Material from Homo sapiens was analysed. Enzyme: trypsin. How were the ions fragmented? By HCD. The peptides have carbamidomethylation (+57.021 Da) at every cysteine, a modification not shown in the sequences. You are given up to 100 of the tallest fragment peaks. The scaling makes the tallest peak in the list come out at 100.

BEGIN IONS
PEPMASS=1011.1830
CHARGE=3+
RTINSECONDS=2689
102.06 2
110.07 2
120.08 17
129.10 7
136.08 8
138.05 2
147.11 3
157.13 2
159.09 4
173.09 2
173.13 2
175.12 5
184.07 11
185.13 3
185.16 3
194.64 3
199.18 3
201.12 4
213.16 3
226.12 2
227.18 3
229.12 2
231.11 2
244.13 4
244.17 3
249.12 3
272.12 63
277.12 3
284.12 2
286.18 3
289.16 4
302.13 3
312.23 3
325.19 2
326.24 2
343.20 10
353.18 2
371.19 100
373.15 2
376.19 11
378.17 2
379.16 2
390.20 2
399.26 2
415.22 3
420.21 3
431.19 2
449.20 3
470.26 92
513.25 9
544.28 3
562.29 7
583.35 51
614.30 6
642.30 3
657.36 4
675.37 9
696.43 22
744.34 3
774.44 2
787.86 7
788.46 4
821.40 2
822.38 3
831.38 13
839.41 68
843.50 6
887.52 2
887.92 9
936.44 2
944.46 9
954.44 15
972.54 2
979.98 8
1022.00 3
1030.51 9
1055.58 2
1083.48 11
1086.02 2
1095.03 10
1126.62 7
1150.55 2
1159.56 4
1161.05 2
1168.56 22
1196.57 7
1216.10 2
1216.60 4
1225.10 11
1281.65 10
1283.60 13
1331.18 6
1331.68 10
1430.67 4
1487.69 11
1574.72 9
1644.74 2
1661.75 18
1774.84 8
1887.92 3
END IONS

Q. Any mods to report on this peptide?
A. Yes, this peptide has carbamylation on the N-terminus.

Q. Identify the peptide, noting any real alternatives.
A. [Carbamyl]-DLVVLLFETALLSSGFSLEDPQTHSNR [confident]

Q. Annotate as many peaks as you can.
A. b3 at 371.19; b4 at 470.26; y7 at 839.41; b2 at 272.12; b5 at 583.35; y21(2+) at 1168.56; b6 at 696.43; y15 at 1661.75; immonium F at 120.08; y8 at 954.44; y15(2+) at 831.38; y11 at 1283.60; y3 at 376.19; y22(2+) at 1225.10; y9 at 1083.48; y13 at 1487.69; a3 at 343.20; y24(2+) isotope at 1331.68; y23(2+) at 1281.65; y20(2+) at 1095.03; y4 at 513.25; y14 at 1574.72; y17(2+) at 944.46; y16(2+) at 887.92; y19(2+) at 1030.51; y18(2+) at 979.98; y16 at 1774.84; y10 at 1196.57; y14(2+) at 787.86; b10-18 at 1126.62; y5 at 614.30; b7 at 843.50; y24(2+) at 1331.18; y1 at 175.12; a2 at 244.13; y12 at 1430.67; y22-18(2+) isotope at 1216.60; y2 at 289.16; int. LS at 201.12; y21-18(2+) at 1159.56; int. LV at 213.16; y7-17 at 822.38; int. LL at 227.18; int. FE-28 at 249.12; int. FE at 277.12; int. AL at 185.13; int. TAL at 286.18; int. FETA at 449.20; y17 at 1887.92; int. ETAL at 415.22; int. LL-28 at 199.18; y11(2+) at 642.30; int. LV-28 at 185.16; int. ETA at 302.13; y19-17(2+) at 1022.00; int. LVV at 312.23; y7(2+) at 420.21; y20-18(2+) at 1086.02; int. ETA-18 at 284.12; int. FET at 378.17; b3-18 at 353.18; b9-18 at 1055.58; int. PQ at 226.12; y7-18 at 821.40; y22-18(2+) at 1216.10; immonium H at 110.07; immonium E at 102.06; int. AL-28 at 157.13; b8 at 972.54; int. LS-28 at 173.13; int. VLL at 326.24; int. TA at 173.09; int. TALL at 399.26; int. LFE at 390.20; int. SSGF at 379.16

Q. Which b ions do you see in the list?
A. b2, b3, b4, b5, b6, b7 and b8.

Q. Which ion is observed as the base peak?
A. Ion b3 is the peak at m/z 371.19: the first 3 residues (DLV), charge 1+.